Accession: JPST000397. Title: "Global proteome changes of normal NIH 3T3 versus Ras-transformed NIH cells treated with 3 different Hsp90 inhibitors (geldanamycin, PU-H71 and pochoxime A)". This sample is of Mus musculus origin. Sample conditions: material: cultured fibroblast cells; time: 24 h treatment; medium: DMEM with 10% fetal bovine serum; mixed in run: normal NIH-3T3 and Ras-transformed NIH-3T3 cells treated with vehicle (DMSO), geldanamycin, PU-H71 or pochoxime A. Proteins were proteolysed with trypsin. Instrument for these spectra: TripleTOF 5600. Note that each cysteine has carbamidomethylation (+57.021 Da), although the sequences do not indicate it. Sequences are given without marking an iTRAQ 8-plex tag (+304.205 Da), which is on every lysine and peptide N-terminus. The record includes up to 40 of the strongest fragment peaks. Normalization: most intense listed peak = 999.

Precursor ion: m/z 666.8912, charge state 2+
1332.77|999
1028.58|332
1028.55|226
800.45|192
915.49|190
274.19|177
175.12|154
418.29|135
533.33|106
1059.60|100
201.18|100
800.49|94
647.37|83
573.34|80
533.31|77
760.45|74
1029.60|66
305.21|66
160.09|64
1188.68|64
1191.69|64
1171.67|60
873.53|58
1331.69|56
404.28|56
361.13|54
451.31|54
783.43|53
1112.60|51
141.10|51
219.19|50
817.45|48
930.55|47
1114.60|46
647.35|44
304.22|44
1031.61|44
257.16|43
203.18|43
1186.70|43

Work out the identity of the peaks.
y1 +R: 175.12
y2 +V: 274.19
y5 +LGE: 573.34
y7 +NL: 800.45
y8 +D: 915.49
b1 +L: 418.29
b2 +D: 533.33
b3 +N: 647.37
b4 +L: 760.45
b5 +L: 873.53
b6 +G: 930.55
b7 +E: 1059.60
y2-NH3: 257.16
y7-NH3: 783.43
precursor: 1332.77
cleaved tag: 305.21

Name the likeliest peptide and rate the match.
1) LDNLLGEVR 0.99

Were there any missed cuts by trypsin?
No missed cleavages.